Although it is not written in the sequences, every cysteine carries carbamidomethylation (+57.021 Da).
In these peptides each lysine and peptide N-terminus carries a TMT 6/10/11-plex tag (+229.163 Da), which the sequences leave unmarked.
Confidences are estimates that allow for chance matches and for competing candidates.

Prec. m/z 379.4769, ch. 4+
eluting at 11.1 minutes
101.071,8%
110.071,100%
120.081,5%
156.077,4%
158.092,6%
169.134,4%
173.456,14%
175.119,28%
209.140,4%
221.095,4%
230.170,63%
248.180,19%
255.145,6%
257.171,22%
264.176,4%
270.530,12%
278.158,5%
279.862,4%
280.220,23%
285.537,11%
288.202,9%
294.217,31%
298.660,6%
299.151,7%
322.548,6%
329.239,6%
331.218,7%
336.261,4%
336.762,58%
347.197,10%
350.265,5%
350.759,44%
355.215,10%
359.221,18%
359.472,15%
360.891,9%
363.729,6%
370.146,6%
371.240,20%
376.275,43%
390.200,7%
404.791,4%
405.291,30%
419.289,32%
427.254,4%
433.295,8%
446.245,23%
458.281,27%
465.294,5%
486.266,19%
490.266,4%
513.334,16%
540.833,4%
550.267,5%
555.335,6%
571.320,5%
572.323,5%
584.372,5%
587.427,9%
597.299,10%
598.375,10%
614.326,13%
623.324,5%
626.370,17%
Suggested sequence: KIHQDM(ox)IR - 99%
Modified residues: oxidation on M6
Precursor error: -1.3 ppm
Organism: Homo sapiens
Measured neutral mass: 1513.878 Da
Residues the ladder does not order: none
Peak identities: imm(H) at 110.071; tag ion at 230.170; b2++ at 350.759; b3++ at 419.289; b1++ at 294.217; y1 at 175.119; y3-CH4SO at 371.240; y4-CH4SO at 486.266; y5-CH4SO at 614.326; y2 at 288.202; b5+++ at 360.891; b1 at 587.427; imm(Q) at 101.071; b4+++ at 322.548; y1-NH3 at 158.092; y4 at 550.267; b5++ at 540.833; b3+++ at 279.862

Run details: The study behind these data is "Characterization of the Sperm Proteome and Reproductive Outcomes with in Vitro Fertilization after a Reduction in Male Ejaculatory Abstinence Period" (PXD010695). Organism: Homo sapiens. The sample: material: sperm from semen; clinical group: normal. Peptides were generated by digestion with trypsin. Instrument used: Orbitrap Fusion. Fragmentation used: HCD.